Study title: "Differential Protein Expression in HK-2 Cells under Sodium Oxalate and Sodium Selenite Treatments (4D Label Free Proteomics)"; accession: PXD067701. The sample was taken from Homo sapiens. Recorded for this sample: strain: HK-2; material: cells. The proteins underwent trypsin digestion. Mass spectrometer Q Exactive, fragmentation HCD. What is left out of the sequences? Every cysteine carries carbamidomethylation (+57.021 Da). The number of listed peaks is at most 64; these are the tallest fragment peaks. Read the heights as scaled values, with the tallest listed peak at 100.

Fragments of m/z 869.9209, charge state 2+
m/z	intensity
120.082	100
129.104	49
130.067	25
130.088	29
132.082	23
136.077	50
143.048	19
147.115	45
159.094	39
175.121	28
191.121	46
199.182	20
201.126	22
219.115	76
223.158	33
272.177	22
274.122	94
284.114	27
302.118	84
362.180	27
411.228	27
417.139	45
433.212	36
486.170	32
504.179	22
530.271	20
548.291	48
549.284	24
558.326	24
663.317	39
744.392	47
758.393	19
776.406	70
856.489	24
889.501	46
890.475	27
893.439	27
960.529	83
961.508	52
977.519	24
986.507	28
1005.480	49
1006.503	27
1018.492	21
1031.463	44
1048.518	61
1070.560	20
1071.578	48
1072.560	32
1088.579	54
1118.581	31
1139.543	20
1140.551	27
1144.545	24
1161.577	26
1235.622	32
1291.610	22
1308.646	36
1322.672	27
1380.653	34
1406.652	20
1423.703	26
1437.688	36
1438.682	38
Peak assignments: 120.082 [imm(F)], 129.104 [y1-H2O], 130.088 [y1-NH3], 136.077 [imm(Y)], 147.115 [y1], 159.094 [imm(W)], 274.122 [a2], 302.118 [b2], 411.228 [y3], 417.139 [b3], 486.170 [b4-H2O], 504.179 [b4], 530.271 [y4-H2O], 548.291 [y4], 663.317 [y5], 758.393 [y6-H2O], 776.406 [y6], 889.501 [y7], 960.529 [y8], 1070.560 [y9-H2O], 1071.578 [y9-NH3], 1088.579 [y9], 1235.622 [y10], 1322.672 [y11], 1437.688 [y12], 1438.682 [y12 M+1]
Top candidate: DWDSFQAILDHTYK [firm, 99%]
Theoretical neutral mass: 1737.7999 Da
Mass error: +15.7 ppm
Share of listed intensity explained: 50%
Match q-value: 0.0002
Organism: Homo sapiens
Termini: one end was not made by the enzyme
Order taken from the database: D1-W2, T12-Y13